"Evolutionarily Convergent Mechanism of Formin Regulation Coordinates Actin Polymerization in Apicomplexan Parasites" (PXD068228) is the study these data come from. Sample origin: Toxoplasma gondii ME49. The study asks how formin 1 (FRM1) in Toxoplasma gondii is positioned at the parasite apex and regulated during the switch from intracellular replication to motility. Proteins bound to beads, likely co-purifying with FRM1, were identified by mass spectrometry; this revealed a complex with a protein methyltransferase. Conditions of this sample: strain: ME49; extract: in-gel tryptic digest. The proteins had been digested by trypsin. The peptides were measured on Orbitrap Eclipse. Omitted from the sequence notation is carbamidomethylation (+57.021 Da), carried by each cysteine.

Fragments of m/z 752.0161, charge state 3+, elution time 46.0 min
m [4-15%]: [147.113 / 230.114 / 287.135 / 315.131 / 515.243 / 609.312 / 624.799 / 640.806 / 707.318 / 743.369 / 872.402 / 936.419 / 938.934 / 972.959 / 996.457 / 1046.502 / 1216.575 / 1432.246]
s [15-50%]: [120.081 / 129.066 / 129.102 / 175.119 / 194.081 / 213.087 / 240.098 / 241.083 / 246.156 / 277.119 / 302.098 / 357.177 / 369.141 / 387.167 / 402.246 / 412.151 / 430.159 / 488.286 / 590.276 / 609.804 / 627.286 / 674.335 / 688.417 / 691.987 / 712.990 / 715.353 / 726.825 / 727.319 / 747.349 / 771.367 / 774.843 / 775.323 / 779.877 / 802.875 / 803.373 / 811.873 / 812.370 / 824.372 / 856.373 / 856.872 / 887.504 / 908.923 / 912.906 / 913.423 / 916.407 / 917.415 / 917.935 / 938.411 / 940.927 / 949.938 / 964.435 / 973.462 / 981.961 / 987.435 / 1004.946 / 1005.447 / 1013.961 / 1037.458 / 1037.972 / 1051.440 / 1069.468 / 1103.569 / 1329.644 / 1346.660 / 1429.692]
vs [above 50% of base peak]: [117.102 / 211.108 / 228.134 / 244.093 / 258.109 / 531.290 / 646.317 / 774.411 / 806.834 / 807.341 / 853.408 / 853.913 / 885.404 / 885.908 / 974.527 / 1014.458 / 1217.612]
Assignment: VQEQFEM[Oxidation]ENESLKDENLR
Chance of being right: 0.99
Modified residues: oxidation on M7; Theoretical neutral mass: 2253.0219 Da; Precursor mass error: +2.0 ppm; Protein: Uncharacterized protein (TGME49_264430, S8G7X1); Protein positions: 513-530; Taxon: Toxoplasma gondii; Order not fixed by the main ion series: V1-Q2, S11-L12, N16-L17
Labelled peaks: imm F 120.081 | y1 175.119 | b2-NH3 211.108 | b2 228.134 | b3 357.177 | y3 402.246 | y4 531.290 | y10++ 609.312 | y5 646.317 | y12-CH4SO++ 715.353 | y12++ 747.349 | y6 774.411 | y13-CH4SO++ 779.877 | y13++ 811.873 | y13++ 13C 812.370 | y14-CH4SO++ 853.408 | y14-CH4SO++ 13C 853.913 | y14++ 885.404 | y14++ 13C 885.908 | y15-NH3++ 940.927 | y8 974.527 | y16-CH4SO++ 981.961 | y16-H2O++ 1004.946 | y16-NH3++ 1005.447 | y16++ 1013.961 | y16++ 13C 1014.458 | y17-NH3++ 1069.468 | y9 1103.569 | y10 1217.612 | y11 1346.660 | y12-CH4SO 1429.692